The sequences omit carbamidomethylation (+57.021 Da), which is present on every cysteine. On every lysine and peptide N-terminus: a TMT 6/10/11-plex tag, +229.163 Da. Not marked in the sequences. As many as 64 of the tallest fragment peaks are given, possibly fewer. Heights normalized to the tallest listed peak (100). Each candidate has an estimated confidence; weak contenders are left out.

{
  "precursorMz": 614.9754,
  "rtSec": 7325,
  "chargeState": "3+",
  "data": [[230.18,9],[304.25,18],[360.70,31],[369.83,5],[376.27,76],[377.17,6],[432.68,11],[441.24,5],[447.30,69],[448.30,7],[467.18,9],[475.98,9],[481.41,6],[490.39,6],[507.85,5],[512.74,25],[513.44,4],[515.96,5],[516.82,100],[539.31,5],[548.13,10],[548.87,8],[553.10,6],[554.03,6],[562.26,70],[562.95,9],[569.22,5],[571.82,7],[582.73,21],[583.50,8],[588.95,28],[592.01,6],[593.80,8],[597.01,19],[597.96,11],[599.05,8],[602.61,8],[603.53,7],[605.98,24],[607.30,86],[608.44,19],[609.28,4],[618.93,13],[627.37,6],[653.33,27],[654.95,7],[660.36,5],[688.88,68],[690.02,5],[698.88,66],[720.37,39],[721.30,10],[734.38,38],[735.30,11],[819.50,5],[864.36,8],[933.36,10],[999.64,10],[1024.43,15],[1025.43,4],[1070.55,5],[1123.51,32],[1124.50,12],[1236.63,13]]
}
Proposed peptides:
1. GVSM[Oxidation]DECVLCAK [99%]
Monoisotopic mass: 1841.9091 Da
Precursor error: -2.6 ppm
Share of listed intensity explained: 57%
Source protein: Formimidoyltransferase-cyclodeaminase (Ftcd, O88618)
Position in protein: 98-109
Residues whose order the peaks leave open: G1-E6
Annotated peaks:
ion	m/z
y3++	304.25
y4++	360.70
y1+	376.27
y1+ 13C	377.17
b6++	432.68
y2+	447.30
y2+ 13C	448.30
y6++	490.39
b7++	512.74
b8++	562.26
y3+	607.30
y3+ 13C	608.44
b9++	618.93
b10++	698.88
y4+	720.37
y4+ 13C	721.30
b11++	734.38
y5+	819.50
b6+	864.36
b7+	1024.43
b7+ 13C	1025.43
b8+	1123.51
b8+ 13C	1124.50
b9+	1236.63

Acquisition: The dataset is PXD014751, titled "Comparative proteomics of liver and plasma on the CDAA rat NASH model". The origin of the sample is Rattus norvegicus. Digestion of the proteins employed trypsin. Tandem mass spectra were obtained on Orbitrap Fusion Lumos by means of CID fragmentation. Fragment tolerance: 0.5 m/z.